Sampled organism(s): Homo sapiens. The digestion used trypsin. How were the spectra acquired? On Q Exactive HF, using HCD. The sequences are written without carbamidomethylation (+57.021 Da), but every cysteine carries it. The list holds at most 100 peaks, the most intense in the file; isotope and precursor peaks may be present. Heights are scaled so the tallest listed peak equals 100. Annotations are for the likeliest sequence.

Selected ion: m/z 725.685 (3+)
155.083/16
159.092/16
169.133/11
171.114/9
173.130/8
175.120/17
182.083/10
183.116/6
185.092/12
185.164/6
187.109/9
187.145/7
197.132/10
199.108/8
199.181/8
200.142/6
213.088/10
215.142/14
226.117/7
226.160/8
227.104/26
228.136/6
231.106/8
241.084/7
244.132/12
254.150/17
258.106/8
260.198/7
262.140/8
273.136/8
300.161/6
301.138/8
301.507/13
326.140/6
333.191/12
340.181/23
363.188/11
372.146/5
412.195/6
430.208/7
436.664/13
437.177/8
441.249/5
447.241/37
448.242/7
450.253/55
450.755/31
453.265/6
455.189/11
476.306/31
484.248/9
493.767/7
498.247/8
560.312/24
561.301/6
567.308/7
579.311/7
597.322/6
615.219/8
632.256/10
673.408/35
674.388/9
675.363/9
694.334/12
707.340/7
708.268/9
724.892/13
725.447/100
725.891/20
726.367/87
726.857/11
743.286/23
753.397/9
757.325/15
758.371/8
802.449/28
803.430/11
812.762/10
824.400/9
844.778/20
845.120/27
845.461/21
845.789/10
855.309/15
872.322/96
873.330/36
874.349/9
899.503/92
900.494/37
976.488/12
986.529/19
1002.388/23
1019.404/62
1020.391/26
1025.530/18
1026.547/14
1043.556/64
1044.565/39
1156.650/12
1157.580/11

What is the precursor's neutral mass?
2174.033 Da, the result of (m/z minus 1.00728) times 3.

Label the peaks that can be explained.
ion	m/z
immonium W	159.092
internal-LG	171.114
a2	185.092
internal-PE-CO	199.108
internal-IN-CO	200.142
b2	213.088
internal-PE	227.104
internal-IN	228.136
y2	333.191
y3-NH3	430.208
b4-H2O	437.177
y7-H2O++	441.249
y3	447.241
y3 isotope	448.242
y7++	450.253
y7++ isotope	450.755
b4	455.189
y8++	493.767
y4	560.312
b5	615.219
y5	673.408
b6	743.286
internal-PELINW	753.397
y6	802.449
b7-NH3	855.309
b7	872.322
b7 isotope	873.330
y7	899.503
y8	986.529
b8	1019.404
y9-H2O	1025.530
y9-NH3	1026.547
y9	1043.556
y9 isotope	1044.565
y10	1156.650

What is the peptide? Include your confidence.
DPQNCQEFLGSPELINWK
P(correct): 0.99
Other contenders: nothing close

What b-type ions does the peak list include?
b2, b4, b5, b6, b7 and b8.